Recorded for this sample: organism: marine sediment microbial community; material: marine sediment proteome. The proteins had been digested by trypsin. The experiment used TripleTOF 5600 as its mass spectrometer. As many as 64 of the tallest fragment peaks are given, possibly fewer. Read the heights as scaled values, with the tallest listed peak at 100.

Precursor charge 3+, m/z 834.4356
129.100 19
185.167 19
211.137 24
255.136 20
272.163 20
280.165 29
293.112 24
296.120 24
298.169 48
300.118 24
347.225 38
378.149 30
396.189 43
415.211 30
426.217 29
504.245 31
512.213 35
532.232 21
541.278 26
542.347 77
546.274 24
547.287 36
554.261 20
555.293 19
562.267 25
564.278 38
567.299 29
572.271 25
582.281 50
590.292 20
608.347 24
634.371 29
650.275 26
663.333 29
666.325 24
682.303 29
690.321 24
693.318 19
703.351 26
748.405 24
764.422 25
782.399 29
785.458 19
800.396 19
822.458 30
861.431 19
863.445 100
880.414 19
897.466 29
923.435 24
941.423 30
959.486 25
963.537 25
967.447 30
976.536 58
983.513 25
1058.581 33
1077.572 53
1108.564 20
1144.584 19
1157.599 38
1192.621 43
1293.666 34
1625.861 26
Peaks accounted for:
- a2+, 185.167
- y3+, 347.225
- b6-H2O+, 608.347
- y6+, 634.371
- y7+, 748.405
- y8+, 863.445
- y9-NH3+, 959.486
- y9+, 976.536
- y10+, 1077.572
- y11+, 1192.621
- y12+, 1293.666
Top hit: LVPNTTPAVTDVTDTIDNSTVSLK - 0.90
Formula: C107H181N27O41
Precursor error: -2.3 ppm
Observed mass: 2500.285 Da
Residues the ladder does not order: L1-V12, S19-V21, S22-K24